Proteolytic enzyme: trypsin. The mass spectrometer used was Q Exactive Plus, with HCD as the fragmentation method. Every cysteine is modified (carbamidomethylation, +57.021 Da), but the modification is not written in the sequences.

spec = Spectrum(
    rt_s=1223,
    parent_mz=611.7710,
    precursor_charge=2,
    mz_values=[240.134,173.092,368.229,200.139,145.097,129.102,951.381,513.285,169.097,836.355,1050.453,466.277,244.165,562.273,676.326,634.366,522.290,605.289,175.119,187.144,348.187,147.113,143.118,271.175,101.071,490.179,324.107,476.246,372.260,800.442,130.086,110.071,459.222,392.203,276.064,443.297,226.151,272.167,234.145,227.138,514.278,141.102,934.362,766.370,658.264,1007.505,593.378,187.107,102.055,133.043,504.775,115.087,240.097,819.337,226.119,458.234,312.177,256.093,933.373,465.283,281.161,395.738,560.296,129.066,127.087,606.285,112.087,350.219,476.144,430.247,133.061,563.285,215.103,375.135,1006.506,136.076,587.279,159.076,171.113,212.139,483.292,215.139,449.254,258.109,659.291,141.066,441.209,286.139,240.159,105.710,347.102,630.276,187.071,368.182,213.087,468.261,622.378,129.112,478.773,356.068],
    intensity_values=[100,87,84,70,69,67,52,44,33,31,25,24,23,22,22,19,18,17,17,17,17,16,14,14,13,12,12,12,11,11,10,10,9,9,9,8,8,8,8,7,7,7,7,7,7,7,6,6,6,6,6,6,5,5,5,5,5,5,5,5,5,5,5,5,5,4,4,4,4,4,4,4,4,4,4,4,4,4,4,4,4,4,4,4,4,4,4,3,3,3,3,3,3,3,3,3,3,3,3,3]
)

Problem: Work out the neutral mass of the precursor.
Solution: 1221.527 Da [(m/z − 1.00728) × 2].

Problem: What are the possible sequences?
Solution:
  TAVDCAEQNSK [0.99]

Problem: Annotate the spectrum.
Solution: 173.09 is b2, 145.10 is a2, 129.10 is y1-H2O, 951.38 is y8, 836.36 is y7, 1050.45 is y9, 244.17 is a3, 676.33 is y6, 605.29 is y5, 348.19 is y3, 147.11 is y1, 101.07 is Imm-Q, 476.25 is y4, 130.09 is y1-NH3, 459.22 is y4-NH3, 234.15 is y2, 934.36 is y8-NH3, 102.06 is Imm-E, 133.04 is Imm-C(cam), 819.34 is y7-NH3, 458.23 is y4-H2O, 933.37 is y8-H2O, 476.14 is internal DCAE, 375.14 is internal VDC, 587.28 is y5-H2O, 286.14 is internal AVD, 347.10 is internal DCA

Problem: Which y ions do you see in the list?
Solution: y1, y2, y3, y4, y5, y6, y7, y8 and y9.

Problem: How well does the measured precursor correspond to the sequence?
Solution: Referenced to the computed m/z of 611.7721, the error is -1.7 ppm.

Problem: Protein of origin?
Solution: Ankyrin repeat domain-containing protein 27 (ANKRD27, Q96NW4), residues 878 to 888.